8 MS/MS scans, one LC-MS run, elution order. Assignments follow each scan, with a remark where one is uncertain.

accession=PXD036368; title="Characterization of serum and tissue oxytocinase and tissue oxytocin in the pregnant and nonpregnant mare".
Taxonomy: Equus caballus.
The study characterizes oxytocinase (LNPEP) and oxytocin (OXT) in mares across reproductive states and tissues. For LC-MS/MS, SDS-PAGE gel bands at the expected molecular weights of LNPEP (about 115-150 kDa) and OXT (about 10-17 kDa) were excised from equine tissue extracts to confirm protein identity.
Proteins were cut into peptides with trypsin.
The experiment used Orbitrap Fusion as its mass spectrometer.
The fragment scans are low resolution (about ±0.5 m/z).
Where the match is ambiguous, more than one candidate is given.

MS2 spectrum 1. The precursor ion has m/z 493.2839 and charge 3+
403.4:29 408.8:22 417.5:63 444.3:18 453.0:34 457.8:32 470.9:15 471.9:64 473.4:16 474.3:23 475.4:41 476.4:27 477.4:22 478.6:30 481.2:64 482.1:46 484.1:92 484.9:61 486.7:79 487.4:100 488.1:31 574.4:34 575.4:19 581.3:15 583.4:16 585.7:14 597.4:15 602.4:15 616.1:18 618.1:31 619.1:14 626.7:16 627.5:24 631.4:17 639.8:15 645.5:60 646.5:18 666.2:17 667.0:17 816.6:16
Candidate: KPPPEGNIATQVVK
Match confidence: very likely
Mods: none | Stretches of unproven order: K1-I8, Q11-K14
Fragment assignments: 417.5 is b8++, 453.0 is b9++, 473.4 is y4, 487.4 is p-H2O+++, 574.4 is y5, 645.5 is y6, 646.5 is y6 iso1

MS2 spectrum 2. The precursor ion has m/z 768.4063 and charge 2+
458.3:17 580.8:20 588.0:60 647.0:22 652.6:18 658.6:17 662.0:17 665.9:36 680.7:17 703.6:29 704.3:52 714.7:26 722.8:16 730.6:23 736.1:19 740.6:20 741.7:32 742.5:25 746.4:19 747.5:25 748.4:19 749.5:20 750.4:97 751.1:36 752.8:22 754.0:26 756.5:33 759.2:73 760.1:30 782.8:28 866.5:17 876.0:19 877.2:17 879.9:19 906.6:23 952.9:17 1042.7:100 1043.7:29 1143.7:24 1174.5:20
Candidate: SGFTTPNQVLGVTSK
Match confidence: toss-up
Fragment assignments: 703.6 is y7, 759.2 is p-H2O++, 1042.7 is y10, 1043.7 is y10 iso1, 1143.7 is y11

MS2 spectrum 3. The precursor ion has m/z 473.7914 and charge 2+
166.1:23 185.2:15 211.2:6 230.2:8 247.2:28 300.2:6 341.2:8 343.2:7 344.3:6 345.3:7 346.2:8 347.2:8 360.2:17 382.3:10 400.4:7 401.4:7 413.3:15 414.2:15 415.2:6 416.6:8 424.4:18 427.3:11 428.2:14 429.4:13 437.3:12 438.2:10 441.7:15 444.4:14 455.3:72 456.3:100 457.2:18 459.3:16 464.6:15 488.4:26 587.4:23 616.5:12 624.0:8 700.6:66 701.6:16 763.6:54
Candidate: VM(ox)LVSLLR
Match confidence: near certain
Mods: oxidation on M2 | Stretches of unproven order: L6-R8
Fragment assignments: 247.2 is b2, 343.2 is b3-NH3, 360.2 is b3, 401.4 is y3, 424.4 is y7++, 459.3 is b4, 488.4 is y4, 587.4 is y5, 700.6 is y6, 701.6 is y6 iso1

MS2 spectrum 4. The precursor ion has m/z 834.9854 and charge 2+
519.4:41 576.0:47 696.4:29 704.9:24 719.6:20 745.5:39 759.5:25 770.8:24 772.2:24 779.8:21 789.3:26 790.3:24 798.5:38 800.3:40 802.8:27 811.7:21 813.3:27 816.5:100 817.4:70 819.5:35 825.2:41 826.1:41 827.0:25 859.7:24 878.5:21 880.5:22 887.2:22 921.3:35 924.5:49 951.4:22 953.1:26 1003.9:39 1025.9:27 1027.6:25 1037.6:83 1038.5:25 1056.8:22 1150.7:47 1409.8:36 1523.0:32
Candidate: (ac)-ALLQANRDLISTAIK
Match confidence: very likely
Mods: acetylation on the N-terminus | Stretches of unproven order: A1-D8, S11-A13
Fragment assignments: 519.4 is y5, 576.0 is b10++, 745.5 is y7, 924.5 is b8, 1037.6 is b9, 1038.5 is b9 iso1, 1150.7 is b10, 1409.8 is b13, 1523.0 is b14

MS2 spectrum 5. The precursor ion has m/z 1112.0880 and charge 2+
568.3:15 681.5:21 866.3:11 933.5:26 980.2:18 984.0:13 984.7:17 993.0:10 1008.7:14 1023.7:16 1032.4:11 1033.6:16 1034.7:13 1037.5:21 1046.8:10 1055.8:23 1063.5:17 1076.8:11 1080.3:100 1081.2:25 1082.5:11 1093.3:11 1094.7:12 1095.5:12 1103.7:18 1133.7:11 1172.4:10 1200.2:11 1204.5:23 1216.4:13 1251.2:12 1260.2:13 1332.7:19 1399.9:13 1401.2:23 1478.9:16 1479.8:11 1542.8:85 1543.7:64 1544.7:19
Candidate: IPGSVNIPLAEVSEALQM(ox)NPK
Match confidence: very likely
Mods: oxidation on M18 | Stretches of unproven order: P2-N6, P8-L9, A10-V12, S13-K21
Fragment assignments: 568.3 is b6, 681.5 is b7, 1033.6 is y9, 1034.7 is y9 iso1, 1055.8 is y20++, 1332.7 is y12, 1542.8 is y14, 1543.7 is y14 iso1

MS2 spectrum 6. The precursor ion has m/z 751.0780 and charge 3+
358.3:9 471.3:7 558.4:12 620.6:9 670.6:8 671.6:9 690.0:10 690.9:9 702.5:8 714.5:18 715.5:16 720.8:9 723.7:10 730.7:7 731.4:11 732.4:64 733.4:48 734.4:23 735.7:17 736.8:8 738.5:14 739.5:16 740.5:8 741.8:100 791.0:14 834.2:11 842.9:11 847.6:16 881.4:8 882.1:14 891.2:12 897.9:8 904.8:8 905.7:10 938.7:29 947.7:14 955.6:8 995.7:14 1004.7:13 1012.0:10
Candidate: ENALM(ox)ALHM(ox)TPLLLLSLNPK
Match confidence: very likely
Mods: oxidation on M5 and oxidation on M9 | Stretches of unproven order: E1-L14, N18-K20
Fragment assignments: 358.3 is y3, 471.3 is y4, 558.4 is y5, 671.6 is y6, 731.4 is a7, 791.0 is b14++, 847.6 is b15++, 882.1 is b16-H2O++, 891.2 is b16++, 938.7 is b17-H2O++, 947.7 is b17++, 995.7 is b18-H2O++ or y18-H2O++, 1004.7 is b18++ or y18++

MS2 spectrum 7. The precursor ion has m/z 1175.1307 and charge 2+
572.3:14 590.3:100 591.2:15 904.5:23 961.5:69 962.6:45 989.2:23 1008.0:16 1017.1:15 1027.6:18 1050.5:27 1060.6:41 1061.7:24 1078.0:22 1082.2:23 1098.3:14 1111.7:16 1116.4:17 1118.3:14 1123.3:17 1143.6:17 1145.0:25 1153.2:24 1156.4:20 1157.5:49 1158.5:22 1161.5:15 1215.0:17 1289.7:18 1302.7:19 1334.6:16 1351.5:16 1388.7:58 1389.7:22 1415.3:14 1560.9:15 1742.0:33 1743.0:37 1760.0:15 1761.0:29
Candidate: ILTSLDQYLELVGNSLPGTTSK
Match confidence: very likely
Mods: none | Stretches of unproven order: I1-L9, E10-L11, N14-L16, P17-K22
Fragment assignments: 572.3 is y6-H2O, 590.3 is y6, 591.2 is y6 iso1, 904.5 is y9, 961.5 is y10, 962.6 is y10 iso1, 1060.6 is y11, 1061.7 is y11 iso1, 1289.7 is b11, 1302.7 is y13, 1388.7 is b12, 1389.7 is b12 iso1, 1560.9 is y15-H2O, 1742.0 is b16-H2O, 1743.0 is b16-H2O iso1, 1760.0 is b16

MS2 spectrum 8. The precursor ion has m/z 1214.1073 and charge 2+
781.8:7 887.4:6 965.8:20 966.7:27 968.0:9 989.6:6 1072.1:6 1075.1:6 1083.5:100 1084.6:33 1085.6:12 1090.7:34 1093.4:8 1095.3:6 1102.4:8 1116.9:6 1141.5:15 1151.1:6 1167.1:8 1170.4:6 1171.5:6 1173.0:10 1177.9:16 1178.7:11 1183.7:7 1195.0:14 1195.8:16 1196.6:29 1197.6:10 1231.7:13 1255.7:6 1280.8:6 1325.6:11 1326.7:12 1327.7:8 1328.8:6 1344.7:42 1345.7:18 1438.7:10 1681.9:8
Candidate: TGVEVLFNELEIPVEEYSFGR
Match confidence: very likely
Mods: none | Stretches of unproven order: T1-F7, N8-E9, P13-V14, E15-R21
Fragment assignments: 887.4 is y7, 989.6 is b9, 1083.5 is y9, 1084.6 is y9 iso1, 1196.6 is y10, 1197.6 is y10 iso1, 1231.7 is b11, 1325.6 is y11, 1326.7 is b12-H2O, 1344.7 is b12, 1345.7 is b12 iso1, 1438.7 is y12, 1681.9 is y14